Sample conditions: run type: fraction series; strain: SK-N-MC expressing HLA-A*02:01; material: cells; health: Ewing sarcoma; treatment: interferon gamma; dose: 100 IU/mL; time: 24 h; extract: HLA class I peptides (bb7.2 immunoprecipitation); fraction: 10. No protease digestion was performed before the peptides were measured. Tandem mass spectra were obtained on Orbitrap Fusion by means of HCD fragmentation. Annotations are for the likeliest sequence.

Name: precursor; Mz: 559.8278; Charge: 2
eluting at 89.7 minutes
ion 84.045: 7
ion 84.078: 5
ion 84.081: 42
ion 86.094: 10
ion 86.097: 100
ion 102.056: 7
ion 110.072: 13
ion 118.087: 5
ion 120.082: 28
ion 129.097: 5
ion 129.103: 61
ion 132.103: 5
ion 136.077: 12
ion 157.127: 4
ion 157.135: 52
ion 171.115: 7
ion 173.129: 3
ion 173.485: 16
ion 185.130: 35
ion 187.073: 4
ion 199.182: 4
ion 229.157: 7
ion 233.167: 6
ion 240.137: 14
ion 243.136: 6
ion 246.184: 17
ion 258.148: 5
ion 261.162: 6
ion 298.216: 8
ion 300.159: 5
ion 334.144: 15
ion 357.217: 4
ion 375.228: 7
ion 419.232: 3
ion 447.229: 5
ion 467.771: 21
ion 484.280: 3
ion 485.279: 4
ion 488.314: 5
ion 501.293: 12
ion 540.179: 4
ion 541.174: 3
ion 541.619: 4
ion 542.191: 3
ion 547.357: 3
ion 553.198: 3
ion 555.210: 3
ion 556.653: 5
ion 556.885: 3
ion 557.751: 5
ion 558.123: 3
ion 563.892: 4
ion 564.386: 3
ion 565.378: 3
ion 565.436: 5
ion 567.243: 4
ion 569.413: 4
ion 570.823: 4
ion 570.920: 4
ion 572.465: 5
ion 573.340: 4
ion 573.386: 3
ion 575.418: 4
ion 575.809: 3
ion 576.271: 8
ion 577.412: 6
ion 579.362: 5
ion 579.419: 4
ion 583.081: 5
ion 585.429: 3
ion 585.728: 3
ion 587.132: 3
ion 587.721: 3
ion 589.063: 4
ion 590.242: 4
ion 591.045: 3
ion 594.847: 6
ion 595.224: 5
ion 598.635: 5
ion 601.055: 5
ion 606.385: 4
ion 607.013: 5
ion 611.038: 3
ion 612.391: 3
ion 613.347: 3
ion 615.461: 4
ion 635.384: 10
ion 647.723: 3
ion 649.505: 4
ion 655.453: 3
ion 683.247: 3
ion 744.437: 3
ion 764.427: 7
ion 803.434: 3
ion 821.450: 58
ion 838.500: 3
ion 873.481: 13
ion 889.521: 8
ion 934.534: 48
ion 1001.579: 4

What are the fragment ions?
imm. L/I	86.10
y1	118.09
imm. F	120.08
a2	157.14
int(GL)	171.12
b2	185.13
int(AD)	187.07
int(FL-CO)	233.17
int(LSG-H2O)	240.14
int(LSG)	258.15
int(FL)	261.16
b3	298.22
int(IAD)	300.16
int(ADF)	334.14
y4-H2O	357.22
y4	375.23
int(IADF)	447.23
b5	484.28
y5	488.31
b6-H2O	613.35
y6	635.38
b7	744.44
y8-H2O	803.43
y8	821.45
y9	934.53
b10	1001.58

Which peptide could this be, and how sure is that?
ALIADFLSGLV
Certainty: 99%

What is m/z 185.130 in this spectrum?
At m/z 185.130: b2, corresponding to the first 2 residues (AL), charge 1+.

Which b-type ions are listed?
b2, b3, b5, b7 and b10.